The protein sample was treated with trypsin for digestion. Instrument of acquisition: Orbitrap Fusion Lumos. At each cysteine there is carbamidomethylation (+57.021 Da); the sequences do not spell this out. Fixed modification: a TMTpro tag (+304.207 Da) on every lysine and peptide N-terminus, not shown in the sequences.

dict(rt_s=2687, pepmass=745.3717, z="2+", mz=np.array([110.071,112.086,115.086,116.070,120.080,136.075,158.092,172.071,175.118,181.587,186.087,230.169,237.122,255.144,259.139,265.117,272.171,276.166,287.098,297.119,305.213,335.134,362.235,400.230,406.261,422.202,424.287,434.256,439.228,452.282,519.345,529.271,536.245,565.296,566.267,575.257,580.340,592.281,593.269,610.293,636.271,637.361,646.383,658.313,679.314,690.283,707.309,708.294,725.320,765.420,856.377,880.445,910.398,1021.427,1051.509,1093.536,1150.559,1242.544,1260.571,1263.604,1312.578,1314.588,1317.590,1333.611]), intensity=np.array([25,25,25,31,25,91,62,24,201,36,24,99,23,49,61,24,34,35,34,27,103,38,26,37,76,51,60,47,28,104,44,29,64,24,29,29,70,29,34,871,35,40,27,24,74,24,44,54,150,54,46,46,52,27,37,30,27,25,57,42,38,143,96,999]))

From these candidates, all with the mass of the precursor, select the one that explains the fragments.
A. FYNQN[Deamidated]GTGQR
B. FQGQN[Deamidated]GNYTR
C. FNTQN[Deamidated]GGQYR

B. The counts of b and y ions that match are 2 for A, 12 for B and 2 for C.

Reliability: 99%
Peak identities: 112.086: immonium R-17; 120.080: immonium F; 136.075: immonium Y; 158.092: y1-17; 172.071: int(GN); 175.118: y1; 186.087: int(QG); 237.122: int(YT-28); 259.139: y2-17; 265.117: int(YT); 276.166: y2; 287.098: int(N[Deamidated]GN); 305.213: intact tag; 335.134: int(GNY); 422.202: y3-17; 424.287: a1; 439.228: y3; 452.282: b1; 536.245: y4-17; 580.340: b2; 592.281: y5-18; 593.269: y5-17; 610.293: y5; 637.361: b3; 707.309: y6-18; 708.294: y6-17; 725.320: y6; 765.420: b4; 880.445: b5; 910.398: y8; 1021.427: y9-17; 1051.509: b7